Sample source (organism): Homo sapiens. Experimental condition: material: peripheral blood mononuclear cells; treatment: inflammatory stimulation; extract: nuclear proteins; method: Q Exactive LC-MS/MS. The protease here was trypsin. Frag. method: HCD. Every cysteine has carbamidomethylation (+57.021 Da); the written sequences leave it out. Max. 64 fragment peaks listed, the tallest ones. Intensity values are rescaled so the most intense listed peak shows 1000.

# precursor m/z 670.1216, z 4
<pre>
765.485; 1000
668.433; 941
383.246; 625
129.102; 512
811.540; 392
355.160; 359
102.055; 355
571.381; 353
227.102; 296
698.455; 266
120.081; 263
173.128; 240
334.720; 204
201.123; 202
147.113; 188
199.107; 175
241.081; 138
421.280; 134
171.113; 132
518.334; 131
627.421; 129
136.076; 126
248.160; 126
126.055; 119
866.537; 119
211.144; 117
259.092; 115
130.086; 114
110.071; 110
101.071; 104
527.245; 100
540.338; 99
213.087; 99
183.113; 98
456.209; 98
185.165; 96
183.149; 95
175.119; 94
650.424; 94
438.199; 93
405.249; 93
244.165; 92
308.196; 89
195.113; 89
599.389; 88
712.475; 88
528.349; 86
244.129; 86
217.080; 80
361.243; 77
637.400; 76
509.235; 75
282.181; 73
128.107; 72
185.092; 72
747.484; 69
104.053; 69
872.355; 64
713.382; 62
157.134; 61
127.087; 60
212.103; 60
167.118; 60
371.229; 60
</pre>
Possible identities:
1. KKASLVALPEQTASEEETPPPLLTK [0.99]
PTMs: none; Calculated mass: 2676.4586 Da; Intensity explained: 80%; Bonds covered: 12 of 24; Organism: Homo sapiens; Order not fixed by the main ion series: A3-L5, P9-E17, P21-L22
Annotated peaks:
mz,ion
147.11,y(1)
248.16,y(2)
361.24,y(3)
571.38,y(5)
668.43,y(6)
334.72,y(6)++
765.49,y(7)
383.25,y(7)++
866.54,y(8)
129.10,b(2)++
528.35,b(5)
627.42,b(6)
698.46,b(7)
811.54,b(8)
130.09,y(1)-NH3
650.42,y(6)-H2O
167.12,internal PP-CO
171.11,internal VA
173.13,internal SL-CO
183.11,internal SL-H2O
183.15,internal LP-CO
195.11,internal PP
199.11,internal TP
201.12,internal SL
211.14,internal LP
217.08,internal SE
227.10,internal PE
241.08,internal EE-H2O
259.09,internal EE
282.18,internal ALP
308.20,internal PPL
355.16,internal PEQ
371.23,internal ASLV
405.25,internal PPPL
421.28,internal PPLL
456.21,internal PEQT
518.33,internal PPPLL
527.25,internal PEQTA
101.07,imm(Q)
102.06,imm(E)